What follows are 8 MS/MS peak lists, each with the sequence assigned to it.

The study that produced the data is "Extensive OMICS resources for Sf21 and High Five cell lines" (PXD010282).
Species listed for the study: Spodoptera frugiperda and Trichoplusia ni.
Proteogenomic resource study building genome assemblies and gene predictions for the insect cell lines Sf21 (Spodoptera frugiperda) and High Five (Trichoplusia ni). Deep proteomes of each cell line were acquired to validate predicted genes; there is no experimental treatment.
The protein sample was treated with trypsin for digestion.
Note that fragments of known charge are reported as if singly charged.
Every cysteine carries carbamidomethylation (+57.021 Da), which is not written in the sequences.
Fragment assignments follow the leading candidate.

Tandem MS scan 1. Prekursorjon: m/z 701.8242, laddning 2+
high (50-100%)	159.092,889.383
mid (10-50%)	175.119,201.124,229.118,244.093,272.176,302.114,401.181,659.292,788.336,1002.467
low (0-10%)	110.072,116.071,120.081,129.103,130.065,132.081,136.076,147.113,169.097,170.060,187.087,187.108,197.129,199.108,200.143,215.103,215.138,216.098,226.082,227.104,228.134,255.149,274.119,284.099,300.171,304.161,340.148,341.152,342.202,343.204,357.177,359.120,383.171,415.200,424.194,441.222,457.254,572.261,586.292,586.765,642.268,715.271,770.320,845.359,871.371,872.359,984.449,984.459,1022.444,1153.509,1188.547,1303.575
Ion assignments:
175.119: y1
304.161: y2
441.222: y3
572.261: y4
659.292: y5
788.336: y6
889.383: y7
1002.467: y8
1188.547: y9
1303.575: y10
215.103: b2
401.181: b3
424.194: y3-NH3
642.268: y5-NH3
770.320: y6-H2O
871.371: y7-H2O
872.359: y7-NH3
984.459: y8-H2O
383.171: b3-H2O
187.108: a2
197.129: int. LT-H2O
215.138: int. LT
272.176: int. WL-CO
274.119: int. DW-CO
300.171: int. WL
302.114: int. DW
415.200: int. DWL
110.072: imm(H)
159.092: imm(W)
Proposed peptide: VDWLTESMHER
Confidence in the match: near certain, 99%
Runners-up: none found
Modifications: none
Bond coverage: 10 of 10

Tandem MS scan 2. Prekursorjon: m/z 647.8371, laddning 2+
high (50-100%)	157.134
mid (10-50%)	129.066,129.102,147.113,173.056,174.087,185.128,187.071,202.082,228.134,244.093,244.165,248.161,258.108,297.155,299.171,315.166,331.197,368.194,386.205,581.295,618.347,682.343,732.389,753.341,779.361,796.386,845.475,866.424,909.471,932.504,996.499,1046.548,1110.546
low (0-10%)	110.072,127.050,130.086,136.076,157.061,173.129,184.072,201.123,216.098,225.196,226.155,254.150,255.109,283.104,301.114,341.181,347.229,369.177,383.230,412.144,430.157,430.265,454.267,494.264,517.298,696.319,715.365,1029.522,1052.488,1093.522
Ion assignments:
147.113: y1
248.161: y2
347.229: y3
494.264: y4
581.295: y5
682.343: y6
796.386: y7
909.471: y8
996.499: y9
1110.546: y10
185.128: b2
299.171: b3
386.205: b4
129.102: y1-H2O
130.086: y1-NH3
430.265: y4-CH4SO
517.298: y5-CH4SO
618.347: y6-CH4SO
732.389: y7-CH4SO
779.361: y7-NH3
845.475: y8-CH4SO
932.504: y9-CH4SO
1046.548: y10-CH4SO
1093.522: y10-NH3
368.194: b4-H2O
369.177: b4-NH3
157.134: a2
173.129: int. SL-CO
174.087: int. NS-CO
184.072: int. NS-H2O
201.123: int. SL
202.082: int. NS
216.098: int. NT
228.134: int. LN
297.155: int. LNS-H2O
315.166: int. LNS
Proposed peptide: ALNSLNTSM(ox)VTK
Confidence in the match: near certain, 99%
Runners-up: none found
Modifications: oxidation on M9
Bond coverage: 10 of 11

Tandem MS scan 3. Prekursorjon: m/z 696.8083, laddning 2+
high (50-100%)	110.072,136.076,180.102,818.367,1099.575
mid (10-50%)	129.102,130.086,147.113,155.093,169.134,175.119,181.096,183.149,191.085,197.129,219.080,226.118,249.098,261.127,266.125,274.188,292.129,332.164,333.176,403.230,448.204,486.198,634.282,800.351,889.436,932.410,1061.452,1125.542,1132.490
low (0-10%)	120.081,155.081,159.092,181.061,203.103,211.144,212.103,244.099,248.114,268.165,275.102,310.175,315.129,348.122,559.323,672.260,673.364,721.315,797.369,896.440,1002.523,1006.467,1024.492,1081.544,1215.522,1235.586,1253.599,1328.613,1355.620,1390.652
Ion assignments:
147.113: y1
333.176: y3
448.204: y4
634.282: y5
721.315: y6
818.367: y7
932.410: y8
1061.452: y9
1132.490: y10
261.127: b2
332.164: b3
129.102: y1-H2O
130.086: y1-NH3
800.351: y7-H2O
1215.522: y11-CH4SO
197.129: b2-CH4SO
268.165: b3-CH4SO
315.129: int. AEN
348.122: int. M(ox)AE
486.198: int. PSWD
672.260: int. PSWDGE
159.092: imm(W)
Proposed peptide: IM(ox)AENPSWDGEK
Confidence in the match: near certain, 99%
Runners-up: none found
Modifications: oxidation on M2
Bond coverage: 9 of 11

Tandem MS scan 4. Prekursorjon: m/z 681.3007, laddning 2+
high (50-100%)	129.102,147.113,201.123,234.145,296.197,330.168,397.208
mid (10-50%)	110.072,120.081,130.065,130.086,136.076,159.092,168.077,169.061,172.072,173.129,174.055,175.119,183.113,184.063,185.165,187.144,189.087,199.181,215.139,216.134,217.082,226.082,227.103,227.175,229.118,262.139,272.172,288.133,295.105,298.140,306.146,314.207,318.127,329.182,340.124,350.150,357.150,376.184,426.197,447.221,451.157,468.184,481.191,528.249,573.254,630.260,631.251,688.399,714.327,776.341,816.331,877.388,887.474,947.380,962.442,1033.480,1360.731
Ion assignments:
147.113: y1
234.145: y2
397.208: y3
528.249: y4
714.327: y5
877.388: y6
357.150: b4
129.102: y1-H2O
130.086: y1-NH3
216.134: y2-H2O
168.077: b2-H2O
169.061: b2-NH3
226.082: b3-NH3
340.124: b4-NH3
468.184: b5-NH3
630.260: b6-H2O
631.251: b6-NH3
947.380: b8-H2O
481.191: int. YWM
136.076: imm(Y)
159.092: imm(W)
Proposed peptide: QGGNQYWMYSK
Confidence in the match: near certain, 99%
Runners-up: none found
Modifications: none
Bond coverage: 7 of 10

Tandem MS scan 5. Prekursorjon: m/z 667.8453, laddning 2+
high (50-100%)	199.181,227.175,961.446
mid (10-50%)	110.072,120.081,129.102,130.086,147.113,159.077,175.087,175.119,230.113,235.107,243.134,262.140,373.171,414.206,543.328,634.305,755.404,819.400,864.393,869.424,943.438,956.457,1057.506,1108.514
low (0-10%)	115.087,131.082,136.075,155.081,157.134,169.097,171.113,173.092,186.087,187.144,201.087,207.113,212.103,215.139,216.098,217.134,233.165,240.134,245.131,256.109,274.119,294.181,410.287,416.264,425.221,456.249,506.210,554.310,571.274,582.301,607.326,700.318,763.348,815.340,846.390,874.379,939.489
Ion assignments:
147.113: y1
262.140: y2
506.210: y4
634.305: y5
763.348: y6
864.393: y7
961.446: y8
1108.514: y9
227.175: b2
129.102: y1-H2O
130.086: y1-NH3
373.171: y3-H2O
846.390: y7-H2O
943.438: y8-H2O
199.181: a2
217.134: int. FP-CO
245.131: int. FP
571.274: int. PTEKD
700.318: int. PTEKDE
120.081: imm(F)
Proposed peptide: IIFPTEKDEDK
Confidence in the match: near certain, 99%
Runners-up: none found
Modifications: none
Bond coverage: 8 of 10

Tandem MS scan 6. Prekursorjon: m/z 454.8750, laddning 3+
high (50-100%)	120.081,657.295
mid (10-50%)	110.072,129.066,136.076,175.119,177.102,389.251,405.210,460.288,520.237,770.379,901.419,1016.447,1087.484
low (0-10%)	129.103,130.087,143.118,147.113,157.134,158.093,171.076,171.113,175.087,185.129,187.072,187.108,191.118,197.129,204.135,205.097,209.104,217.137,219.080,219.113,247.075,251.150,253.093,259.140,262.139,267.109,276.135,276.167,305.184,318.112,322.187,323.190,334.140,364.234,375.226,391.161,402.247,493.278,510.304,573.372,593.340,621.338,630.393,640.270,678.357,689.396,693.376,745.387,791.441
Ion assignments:
175.119: y1
405.210: y3
520.237: y4
657.295: y5
770.379: y6
901.419: y7
1016.447: y8
1087.484: y9
129.066: b2
276.135: b3
158.093: y1-NH3
640.270: y5-NH3
177.102: int. GF-CO
187.072: int. AD
191.118: int. FA-CO
205.097: int. GF
219.080: int. DM-CO
219.113: int. FA
247.075: int. DM
251.150: int. LH
253.093: int. HD
318.112: int. ADM
334.140: int. FAD
391.161: int. GFAD
110.072: imm(H)
120.081: imm(F)
Proposed peptide: AGFADMLHDTER
Confidence in the match: near certain, 98%
Runners-up: none found
Modifications: none
Bond coverage: 9 of 11

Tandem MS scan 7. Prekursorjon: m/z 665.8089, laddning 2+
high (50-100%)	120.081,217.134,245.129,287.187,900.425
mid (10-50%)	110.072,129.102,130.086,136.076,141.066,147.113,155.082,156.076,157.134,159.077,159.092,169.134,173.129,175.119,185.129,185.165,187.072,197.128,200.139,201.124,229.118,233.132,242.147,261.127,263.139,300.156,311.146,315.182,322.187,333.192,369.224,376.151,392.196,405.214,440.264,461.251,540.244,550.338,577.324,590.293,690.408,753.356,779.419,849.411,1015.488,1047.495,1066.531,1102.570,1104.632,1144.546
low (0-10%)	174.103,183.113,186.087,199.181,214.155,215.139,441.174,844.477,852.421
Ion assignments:
147.113: y1
333.192: y2
461.251: y4
590.293: y5
753.356: y6
900.425: y7
1047.495: y8
1144.546: y9
187.072: b2
129.102: y1-H2O
130.086: y1-NH3
315.182: y2-H2O
159.077: a2
392.196: int. PFF
120.081: imm(F)
136.076: imm(Y)
159.092: imm(W)
Proposed peptide: GEPFFYEAGWK
Confidence in the match: near certain, 99%
Runners-up: none found
Modifications: none
Bond coverage: 8 of 10

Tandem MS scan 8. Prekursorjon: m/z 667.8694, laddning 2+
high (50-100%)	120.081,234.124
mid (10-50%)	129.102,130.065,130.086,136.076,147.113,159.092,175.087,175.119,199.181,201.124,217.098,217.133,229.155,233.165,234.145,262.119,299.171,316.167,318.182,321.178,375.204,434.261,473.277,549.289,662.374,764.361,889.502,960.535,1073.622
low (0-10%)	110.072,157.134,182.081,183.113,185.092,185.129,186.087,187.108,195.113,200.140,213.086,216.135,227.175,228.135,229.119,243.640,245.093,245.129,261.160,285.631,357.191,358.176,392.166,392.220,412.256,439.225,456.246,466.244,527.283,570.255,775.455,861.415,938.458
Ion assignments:
147.113: y1
234.145: y2
321.178: y3
434.261: y4
549.289: y5
662.374: y6
775.455: y7
889.502: y8
960.535: y9
1073.622: y10
262.119: b2
375.204: b3
129.102: y1-H2O
130.086: y1-NH3
216.135: y2-H2O
245.093: b2-NH3
357.191: b3-H2O
358.176: b3-NH3
234.124: a2
157.134: int. LA-CO
183.113: int. LS-H2O
185.129: int. LA
186.087: int. AN
199.181: int. LL-CO
200.140: int. NL-CO
201.124: int. LS
227.175: int. LL
228.135: int. NL
229.119: int. LD
233.165: int. FL-CO
261.160: int. FL
299.171: int. LAN
412.256: int. LANL
456.246: int. NLLD
120.081: imm(F)
Proposed peptide: NFLANLLDLSSK
Confidence in the match: near certain, 99%
Runners-up: none found
Modifications: none
Bond coverage: 10 of 11